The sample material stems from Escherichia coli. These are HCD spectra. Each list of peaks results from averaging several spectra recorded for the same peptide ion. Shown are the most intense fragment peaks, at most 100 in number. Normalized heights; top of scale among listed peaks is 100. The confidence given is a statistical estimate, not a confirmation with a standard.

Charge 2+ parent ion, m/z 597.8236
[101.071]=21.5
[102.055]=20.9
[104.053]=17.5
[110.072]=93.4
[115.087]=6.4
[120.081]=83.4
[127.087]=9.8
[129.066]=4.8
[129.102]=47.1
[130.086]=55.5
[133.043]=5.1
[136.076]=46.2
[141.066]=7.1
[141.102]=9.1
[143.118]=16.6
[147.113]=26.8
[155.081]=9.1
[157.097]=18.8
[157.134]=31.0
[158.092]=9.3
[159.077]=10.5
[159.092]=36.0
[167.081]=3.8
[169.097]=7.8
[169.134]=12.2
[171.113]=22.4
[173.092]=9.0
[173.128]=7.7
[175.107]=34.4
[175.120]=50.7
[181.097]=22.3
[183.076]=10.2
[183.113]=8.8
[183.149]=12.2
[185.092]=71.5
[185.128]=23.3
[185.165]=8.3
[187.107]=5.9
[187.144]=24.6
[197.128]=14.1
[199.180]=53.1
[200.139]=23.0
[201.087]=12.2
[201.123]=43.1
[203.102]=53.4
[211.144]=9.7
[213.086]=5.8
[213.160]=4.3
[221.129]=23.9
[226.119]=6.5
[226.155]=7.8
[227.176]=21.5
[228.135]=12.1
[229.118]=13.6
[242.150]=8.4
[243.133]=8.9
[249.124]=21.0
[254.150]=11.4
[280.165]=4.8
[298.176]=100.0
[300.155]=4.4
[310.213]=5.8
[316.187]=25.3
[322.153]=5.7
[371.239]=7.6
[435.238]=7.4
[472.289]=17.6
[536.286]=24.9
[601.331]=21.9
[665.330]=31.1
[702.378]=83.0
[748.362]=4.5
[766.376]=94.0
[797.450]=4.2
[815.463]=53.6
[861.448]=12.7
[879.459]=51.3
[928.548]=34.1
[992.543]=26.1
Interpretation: TTLLTETLM[+15.9949]R, secure, 99%
Modifications: oxidation on M9 | Calculated monoisotopic mass: 1193.6326 Da | Matched intensity: 45% | Protein match: Hydrogenase maturation factor HypB (hypB, P0AAN3) | Protein positions: 118-127 | Species: Escherichia coli | Residues whose order the peaks leave open: none
Ions assigned: [(175.120, "y1"), (322.153, "y2"), (435.238, "y3"), (536.286, "y4"), (665.330, "y5"), (766.376, "y6"), (879.459, "y7"), (992.543, "y8"), (203.102, "b2"), (316.187, "b3"), (158.092, "y1-NH3"), (371.239, "y3-CH4SO"), (472.289, "y4-CH4SO"), (601.331, "y5-CH4SO"), (702.378, "y6-CH4SO"), (748.362, "y6-H2O"), (815.463, "y7-CH4SO"), (861.448, "y7-H2O"), (928.548, "y8-CH4SO"), (185.092, "b2-H2O"), (298.176, "b3-H2O"), (175.107, "a2"), (102.055, "immonium E"), (104.053, "immonium M")]